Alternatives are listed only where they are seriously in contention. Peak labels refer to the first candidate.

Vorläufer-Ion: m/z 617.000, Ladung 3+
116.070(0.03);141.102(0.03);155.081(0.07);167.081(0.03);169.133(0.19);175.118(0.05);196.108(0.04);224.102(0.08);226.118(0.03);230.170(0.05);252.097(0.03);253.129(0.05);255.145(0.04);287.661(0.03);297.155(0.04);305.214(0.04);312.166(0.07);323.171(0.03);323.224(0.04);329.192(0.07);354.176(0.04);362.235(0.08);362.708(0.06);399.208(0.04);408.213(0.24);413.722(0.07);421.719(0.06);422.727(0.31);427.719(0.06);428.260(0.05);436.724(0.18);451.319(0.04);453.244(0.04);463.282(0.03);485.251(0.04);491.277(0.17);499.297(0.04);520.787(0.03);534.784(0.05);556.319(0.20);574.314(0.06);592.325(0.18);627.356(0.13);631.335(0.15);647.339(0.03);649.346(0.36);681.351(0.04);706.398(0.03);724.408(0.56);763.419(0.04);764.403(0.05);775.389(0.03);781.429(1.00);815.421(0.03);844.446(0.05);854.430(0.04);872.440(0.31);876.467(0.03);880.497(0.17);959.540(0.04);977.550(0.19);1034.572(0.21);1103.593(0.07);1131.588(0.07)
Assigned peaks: int. GP = 155.081 | int. PS[Dehydrated] = 167.081 | y1 = 175.118 | int. GPS[Dehydrated] = 224.102 | int. GPA = 226.118 | y2-NH3 = 255.145 | int. PAGA = 297.155 | intact tag = 305.214 | y3-NH3 = 312.166 | int. S[Dehydrated]GPV = 323.171 | y3 = 329.192 | b1 = 362.235 | y8(2+) = 362.708 | y4 = 428.260 | int. PAGAVG = 453.244 | a2 = 463.282 | b2 = 491.277 | y5 = 499.297 | y6 = 556.319 | b3-H2O = 574.314 | b3 = 592.325 | y7 = 627.356 | b4-H2O = 631.335 | b4 = 649.346 | y8 = 724.408 | y9-NH3 = 764.403 | y9 = 781.429 | b6 = 815.421 | a7 = 844.446 | b7-H2O = 854.430 | b7 = 872.440 | y10 = 880.497 | y11 = 977.550 | y12 = 1034.572 | y13 = 1103.593
Best hit: [TMTpro]-GETGPS[Dehydrated]GPVGPAGAVGPR
How sure: highly likely
Formula: C74[13C]7H130N22[15N]2O25
Calculated mass: 1847.9814 Da
Matched intensity: 71%
Backbone bonds with an ion: 16 of 17
Protein match: Collagen alpha-2(I) chain (COL1A2, P08123)
Residues: 979-996
Observed mass: 1847.978 Da
Stretches of unproven order: G16-P17

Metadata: Species: Homo sapiens. Protein digestion was performed with trypsin. Fragmentation was carried out by HCD, with Orbitrap Exploris 480 as the instrument.